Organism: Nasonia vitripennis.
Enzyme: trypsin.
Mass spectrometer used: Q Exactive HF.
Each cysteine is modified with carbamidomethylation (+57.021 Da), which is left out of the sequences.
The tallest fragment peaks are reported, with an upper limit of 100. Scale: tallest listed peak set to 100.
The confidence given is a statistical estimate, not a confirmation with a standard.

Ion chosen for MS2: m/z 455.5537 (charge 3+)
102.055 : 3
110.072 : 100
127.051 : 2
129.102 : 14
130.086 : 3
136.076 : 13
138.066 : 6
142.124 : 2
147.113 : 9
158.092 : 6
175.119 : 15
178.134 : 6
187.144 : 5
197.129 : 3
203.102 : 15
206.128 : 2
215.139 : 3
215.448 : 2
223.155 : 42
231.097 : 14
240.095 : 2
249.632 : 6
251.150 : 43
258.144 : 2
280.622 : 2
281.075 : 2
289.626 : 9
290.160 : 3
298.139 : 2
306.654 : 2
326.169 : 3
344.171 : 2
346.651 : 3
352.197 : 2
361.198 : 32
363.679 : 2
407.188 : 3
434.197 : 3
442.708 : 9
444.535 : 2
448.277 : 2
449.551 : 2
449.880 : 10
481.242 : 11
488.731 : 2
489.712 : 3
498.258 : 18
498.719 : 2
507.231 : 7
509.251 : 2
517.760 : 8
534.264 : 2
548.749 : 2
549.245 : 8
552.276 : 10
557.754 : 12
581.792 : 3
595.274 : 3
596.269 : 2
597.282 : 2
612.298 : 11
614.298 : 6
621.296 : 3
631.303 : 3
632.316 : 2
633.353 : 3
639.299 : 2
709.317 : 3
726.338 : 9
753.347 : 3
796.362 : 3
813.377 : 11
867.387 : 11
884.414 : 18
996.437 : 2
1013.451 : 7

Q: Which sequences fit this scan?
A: HLTEASNNHWR [99%]

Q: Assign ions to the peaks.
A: 110.072 [immonium H], 251.150 [b2], 223.155 [a2], 361.198 [y2], 884.414 [y7], 498.258 [y3], 203.102 [int TE-CO], 175.119 [y1], 231.097 [int TE], 557.754 [y9 2+], 813.377 [y6], 867.387 [b8], 612.298 [y4], 481.242 [b4], 552.276 [b5], 449.880 [precursor-NH3 3+], 442.708 [y7 2+], 726.338 [y5], 549.245 [y9-NH3 2+], 507.231 [y8 2+], 1013.451 [y8], 158.092 [y1-NH3], 249.632 [y3 2+], 614.298 [y10 2+], 187.144 [int LT-CO], 796.362 [y6-NH3], 197.129 [int LT-H2O], 434.197 [b8 2+], 753.347 [b7], 709.317 [y5-NH3], 102.055 [immonium E], 407.188 [y6 2+], 621.296 [b6-H2O], 215.139 [int LT], 595.274 [y4-NH3], 548.749 [y9-H2O 2+], 534.264 [b5-H2O], 996.437 [y8-NH3], 639.299 [b6], 449.551 [precursor-H2O 3+], 352.197 [b3], 363.679 [y5 2+], 498.719 [y8-NH3 2+], 298.139 [y4-NH3 2+], 306.654 [y4 2+], 344.171 [y2-NH3]

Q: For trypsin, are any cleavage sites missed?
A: None.

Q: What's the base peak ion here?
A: The peak at m/z 110.072 belongs to immonium H, i.e. the immonium ion of histidine.

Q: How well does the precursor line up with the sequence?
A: Theory gives m/z 455.5533; the error is then +0.8 ppm.